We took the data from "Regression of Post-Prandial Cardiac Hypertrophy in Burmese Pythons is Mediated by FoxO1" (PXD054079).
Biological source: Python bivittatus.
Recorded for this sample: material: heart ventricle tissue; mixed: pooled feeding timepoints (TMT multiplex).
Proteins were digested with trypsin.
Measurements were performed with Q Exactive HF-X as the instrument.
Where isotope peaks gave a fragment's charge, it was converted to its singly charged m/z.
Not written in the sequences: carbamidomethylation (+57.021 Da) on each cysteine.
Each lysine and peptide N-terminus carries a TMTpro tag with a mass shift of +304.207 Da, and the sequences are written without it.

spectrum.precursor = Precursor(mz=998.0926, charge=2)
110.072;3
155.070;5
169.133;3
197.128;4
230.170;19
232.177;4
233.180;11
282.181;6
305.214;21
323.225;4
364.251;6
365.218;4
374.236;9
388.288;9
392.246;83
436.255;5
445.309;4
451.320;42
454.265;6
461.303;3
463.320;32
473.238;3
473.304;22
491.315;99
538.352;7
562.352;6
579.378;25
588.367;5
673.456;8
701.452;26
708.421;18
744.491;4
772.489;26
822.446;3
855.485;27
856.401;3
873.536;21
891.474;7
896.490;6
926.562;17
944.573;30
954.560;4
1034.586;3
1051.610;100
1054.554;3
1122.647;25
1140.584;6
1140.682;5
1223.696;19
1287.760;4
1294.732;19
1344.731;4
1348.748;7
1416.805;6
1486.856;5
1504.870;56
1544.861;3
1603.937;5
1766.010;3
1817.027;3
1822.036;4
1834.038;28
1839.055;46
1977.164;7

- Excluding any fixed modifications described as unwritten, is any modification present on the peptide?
  Modifications to report: none.

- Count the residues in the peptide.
  The peptide is 13 residues long.

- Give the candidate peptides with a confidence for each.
  SVPLATAPVFEQK
Probability: 99%

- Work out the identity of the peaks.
  169.13 VP-CO internal | 197.13 VP internal | 282.18 PLA internal | 305.21 whole tag | 364.25 a1 | 392.25 b1 | 451.32 y1 | 454.27 PLATA internal | 463.32 a2 | 473.24 PVFE internal | 473.30 b2-H2O | 491.32 b2 | 562.35 y2-NH3 | 579.38 y2 | 588.37 b3 | 673.46 a4 | 701.45 b4 | 708.42 y3 | 744.49 a5 | 772.49 b5 | 855.49 y4 | 873.54 b6 | 926.56 b7-H2O | 944.57 b7 | 954.56 y5 | 1034.59 y6-NH3 | 1051.61 y6 | 1122.65 y7 | 1223.70 y8 | 1287.76 b10 | 1294.73 y9 | 1416.81 b11 | 1486.86 y11-H2O | 1504.87 y11 | 1544.86 b12 | 1603.94 y12

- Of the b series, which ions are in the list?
  b1, b2, b3, b4, b5, b6, b7, b10, b11 and b12.